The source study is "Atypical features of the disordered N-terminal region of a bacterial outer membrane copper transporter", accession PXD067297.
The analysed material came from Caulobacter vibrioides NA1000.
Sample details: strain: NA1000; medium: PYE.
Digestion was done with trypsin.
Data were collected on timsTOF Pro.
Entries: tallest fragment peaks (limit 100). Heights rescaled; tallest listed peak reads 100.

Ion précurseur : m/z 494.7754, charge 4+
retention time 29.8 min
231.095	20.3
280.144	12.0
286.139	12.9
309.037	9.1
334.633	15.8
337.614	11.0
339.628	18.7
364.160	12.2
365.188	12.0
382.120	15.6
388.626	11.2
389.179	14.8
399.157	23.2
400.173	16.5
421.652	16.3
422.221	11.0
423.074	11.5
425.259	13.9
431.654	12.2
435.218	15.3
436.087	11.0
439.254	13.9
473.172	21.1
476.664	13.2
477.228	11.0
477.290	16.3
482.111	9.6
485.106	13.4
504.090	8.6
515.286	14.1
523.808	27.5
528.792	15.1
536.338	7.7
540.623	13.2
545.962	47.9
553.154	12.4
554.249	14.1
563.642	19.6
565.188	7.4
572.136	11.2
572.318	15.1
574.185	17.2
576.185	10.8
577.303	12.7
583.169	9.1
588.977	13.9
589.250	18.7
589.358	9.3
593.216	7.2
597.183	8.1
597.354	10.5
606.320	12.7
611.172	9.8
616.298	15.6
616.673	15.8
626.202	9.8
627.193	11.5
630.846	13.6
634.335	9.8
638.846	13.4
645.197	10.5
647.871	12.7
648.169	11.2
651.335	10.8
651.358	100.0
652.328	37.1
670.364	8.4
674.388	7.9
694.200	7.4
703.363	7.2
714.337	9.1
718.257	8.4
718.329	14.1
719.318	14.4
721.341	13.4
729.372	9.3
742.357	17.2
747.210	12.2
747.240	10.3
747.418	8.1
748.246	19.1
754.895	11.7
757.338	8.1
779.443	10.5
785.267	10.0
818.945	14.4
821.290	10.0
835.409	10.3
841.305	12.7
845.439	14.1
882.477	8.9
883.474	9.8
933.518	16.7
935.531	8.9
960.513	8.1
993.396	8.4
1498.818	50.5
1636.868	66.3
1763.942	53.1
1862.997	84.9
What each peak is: {"364.16": "internal PEH", "425.26": "y3", "515.29": "y9-NH3^2+", "523.81": "y9^2+", "545.96": "y14^3+", "563.64": "b16^3+", "597.35": "y10^2+", "634.34": "y5-NH3", "647.87": "y11^2+", "651.36": "y5", "779.44": "y6", "845.44": "y15-NH3^2+", "882.48": "y16^2+", "933.52": "y8", "1498.82": "y13", "1763.94": "y16", "1863.00": "y17"}
Peptide: IVGAHGFTFIGPKPEHIR (confidence 0.99)
PTMs: none | Formula: C93H142N26O22 | Calculated monoisotopic mass: 1975.0792 Da | Precursor error: -3.4 ppm | Protein: Biotin carboxylase (CCNA_01961, A0A0H3CAS3) | Neutral mass: 1975.072 Da | Residues whose order the peaks leave open: G3-A4, G6-F7, G11-P12, P14-E15, I17-R18